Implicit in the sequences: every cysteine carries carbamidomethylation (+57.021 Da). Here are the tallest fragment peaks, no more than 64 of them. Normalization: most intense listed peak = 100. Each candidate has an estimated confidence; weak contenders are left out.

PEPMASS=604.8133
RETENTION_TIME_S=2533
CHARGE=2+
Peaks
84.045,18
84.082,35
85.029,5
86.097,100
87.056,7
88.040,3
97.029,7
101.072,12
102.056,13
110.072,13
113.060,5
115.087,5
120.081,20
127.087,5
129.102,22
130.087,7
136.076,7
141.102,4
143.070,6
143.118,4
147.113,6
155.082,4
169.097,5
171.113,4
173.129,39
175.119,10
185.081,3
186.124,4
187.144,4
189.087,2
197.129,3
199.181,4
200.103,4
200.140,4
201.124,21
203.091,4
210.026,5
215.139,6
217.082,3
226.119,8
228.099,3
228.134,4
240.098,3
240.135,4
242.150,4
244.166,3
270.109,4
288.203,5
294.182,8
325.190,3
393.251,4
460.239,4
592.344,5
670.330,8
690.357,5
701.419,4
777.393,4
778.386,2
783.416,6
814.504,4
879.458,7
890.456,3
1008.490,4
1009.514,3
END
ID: SLEGTEAQVFK
Confidence in the match: very high, 99%
Calculated mass: 1207.6085 Da | Precursor mass error: +3.0 ppm | Intensity explained: 60% | Source protein: Protein flightless-1 homolog (FLII, Q13045) | Residues: 822-832 | Species: Homo sapiens | Observed mass: 1207.612 Da | Residues whose order the peaks leave open: S1-L2, G4-E6, A7-Q8
What each peak is: 84.045 E-H2O immonium, 84.082 K-NH3 immonium, 86.097 L/I immonium, 101.072 Q immonium, 102.056 E immonium, 120.081 F immonium, 129.102 y1-H2O+, 130.087 y1-NH3+, 147.113 y1+, 173.129 a2+, 200.103 internal AQ, 200.140 internal QV-CO, 201.124 b2+, 228.134 internal QV, 294.182 y2+, 393.251 y3+, 592.344 y5+, 879.458 y8+

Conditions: Sampled organism(s): Homo sapiens. Proteins were separated by SDS-PAGE, and the band at the HDSP molecular weight or the anti-Flag immunoprecipitates were digested in-gel with trypsin. Analysis was nano-LC-MS/MS on a Q Exactive with a Mascot search against UniProt human. enzyme=trypsin. The fragmentation method was HCD, and the measurements were made on Q Exactive HF.